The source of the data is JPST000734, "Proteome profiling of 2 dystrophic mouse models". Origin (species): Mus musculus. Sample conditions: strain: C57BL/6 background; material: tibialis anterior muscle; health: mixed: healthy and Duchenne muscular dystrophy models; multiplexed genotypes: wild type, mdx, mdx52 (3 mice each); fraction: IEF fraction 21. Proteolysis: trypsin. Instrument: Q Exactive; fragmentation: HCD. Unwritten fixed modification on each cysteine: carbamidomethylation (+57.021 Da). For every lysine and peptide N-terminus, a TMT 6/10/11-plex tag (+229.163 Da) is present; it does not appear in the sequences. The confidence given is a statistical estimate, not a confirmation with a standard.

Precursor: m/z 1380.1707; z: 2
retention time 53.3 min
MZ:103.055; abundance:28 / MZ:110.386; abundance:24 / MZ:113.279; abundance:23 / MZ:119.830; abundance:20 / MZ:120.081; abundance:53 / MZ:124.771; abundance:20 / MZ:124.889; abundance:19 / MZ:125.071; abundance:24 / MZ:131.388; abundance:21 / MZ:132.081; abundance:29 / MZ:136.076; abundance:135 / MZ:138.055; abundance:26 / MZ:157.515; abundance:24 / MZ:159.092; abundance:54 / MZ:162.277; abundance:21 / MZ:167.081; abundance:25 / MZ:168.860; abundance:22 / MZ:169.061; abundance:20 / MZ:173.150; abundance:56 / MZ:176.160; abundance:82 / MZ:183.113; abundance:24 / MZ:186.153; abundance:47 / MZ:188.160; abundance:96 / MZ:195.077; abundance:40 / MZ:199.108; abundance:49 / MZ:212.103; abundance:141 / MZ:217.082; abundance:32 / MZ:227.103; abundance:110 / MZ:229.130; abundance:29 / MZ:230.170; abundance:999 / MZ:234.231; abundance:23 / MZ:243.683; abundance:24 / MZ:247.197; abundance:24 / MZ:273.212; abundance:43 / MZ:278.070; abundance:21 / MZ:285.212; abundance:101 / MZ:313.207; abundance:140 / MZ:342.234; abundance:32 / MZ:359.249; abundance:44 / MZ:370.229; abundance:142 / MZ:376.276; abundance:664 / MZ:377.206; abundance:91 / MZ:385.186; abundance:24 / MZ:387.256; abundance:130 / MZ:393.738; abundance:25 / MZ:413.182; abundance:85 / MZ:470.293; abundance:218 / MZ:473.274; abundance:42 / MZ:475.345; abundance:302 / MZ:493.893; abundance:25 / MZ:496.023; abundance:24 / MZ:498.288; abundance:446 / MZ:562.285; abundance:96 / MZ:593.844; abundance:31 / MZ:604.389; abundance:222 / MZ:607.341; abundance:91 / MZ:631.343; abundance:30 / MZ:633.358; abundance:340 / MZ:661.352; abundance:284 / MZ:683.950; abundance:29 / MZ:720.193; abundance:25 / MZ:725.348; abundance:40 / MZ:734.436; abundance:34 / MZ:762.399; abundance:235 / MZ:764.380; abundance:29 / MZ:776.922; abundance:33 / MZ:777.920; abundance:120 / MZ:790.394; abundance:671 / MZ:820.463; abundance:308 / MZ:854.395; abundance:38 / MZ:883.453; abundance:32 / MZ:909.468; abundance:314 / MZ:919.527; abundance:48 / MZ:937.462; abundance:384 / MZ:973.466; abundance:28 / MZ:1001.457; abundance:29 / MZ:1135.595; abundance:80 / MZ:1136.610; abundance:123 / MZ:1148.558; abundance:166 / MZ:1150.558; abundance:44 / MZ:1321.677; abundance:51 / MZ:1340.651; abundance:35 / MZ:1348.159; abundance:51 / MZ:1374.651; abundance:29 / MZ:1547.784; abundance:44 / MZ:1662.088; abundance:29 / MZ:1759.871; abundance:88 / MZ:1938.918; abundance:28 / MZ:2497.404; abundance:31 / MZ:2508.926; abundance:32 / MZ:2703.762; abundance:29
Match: M[Oxidation]GQYEFPNPEWSEVSEEVK [0.99]
Modified residues: oxidation on M1; Elemental formula: C118[13C]8H185N25[15N]2O40S; Precursor error: +2.4 ppm; Share of listed intensity explained: 59%; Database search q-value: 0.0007; Taxon: Mus musculus; Measured neutral mass: 2758.327 Da
Marked peaks: 230.170 (cleaved tag) | 790.394 (b5-CH4SO) | 376.276 (y1) | 498.288 (b3-CH4SO) | 937.462 (b6-CH4SO) | 820.463 (y5) | 475.345 (y2) | 661.352 (y9++) | 604.389 (y3) | 1148.558 (b8-CH4SO) | 370.229 (b2-CH4SO) | 136.076 (imm. Y) | 562.285 (b3) | 377.206 (b1) | 413.182 (internal PEW) | 1135.595 (y8) | 159.092 (imm. W) | 120.081 (imm. F) | 1321.677 (y9) | 919.527 (y6) | 1547.784 (y11) | 359.249 (y1-NH3) | 725.348 (b4) | 854.395 (b5) | 1001.457 (b6) | 1374.651 (b10-CH4SO) | 973.466 (a6)